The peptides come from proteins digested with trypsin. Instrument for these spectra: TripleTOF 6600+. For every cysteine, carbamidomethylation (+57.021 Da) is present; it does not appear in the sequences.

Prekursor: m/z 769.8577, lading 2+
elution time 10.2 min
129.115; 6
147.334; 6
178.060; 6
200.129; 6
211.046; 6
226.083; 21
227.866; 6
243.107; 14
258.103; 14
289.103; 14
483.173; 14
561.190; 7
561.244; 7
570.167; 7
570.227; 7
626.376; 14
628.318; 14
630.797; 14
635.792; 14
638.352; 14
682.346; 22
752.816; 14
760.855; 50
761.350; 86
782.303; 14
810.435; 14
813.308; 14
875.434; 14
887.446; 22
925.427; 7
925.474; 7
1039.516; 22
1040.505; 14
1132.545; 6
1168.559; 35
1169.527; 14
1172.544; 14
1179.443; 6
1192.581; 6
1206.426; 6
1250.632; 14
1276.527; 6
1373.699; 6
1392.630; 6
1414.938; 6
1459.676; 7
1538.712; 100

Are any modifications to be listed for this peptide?
No, nothing to report.

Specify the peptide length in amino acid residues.
14 amino acid residues.

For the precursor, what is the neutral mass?
Computed: 1537.701 Da. Method: (m/z − 1.00728) × 2.

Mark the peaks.
638.352 y6, 810.435 y8 +TA, 925.474 y9 +D, 1039.516 y10 +N, 1168.559 y11 +E, 243.107 b2 +QN, 1392.630 b13, 226.083 b2-NH3, 813.308 b7-NH3, 1276.527 b12-NH3, 760.855 parent-H2O 2+, 761.350 parent-NH3 2+

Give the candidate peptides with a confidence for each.
QNQENDTATSGFVK
P(correct): 99%
Alternative assignments: none

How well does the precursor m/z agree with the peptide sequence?
Error 0.0 ppm vs. calculated m/z 769.8577.

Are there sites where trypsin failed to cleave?
No, none.

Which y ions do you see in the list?
y6, y8, y9, y10 and y11.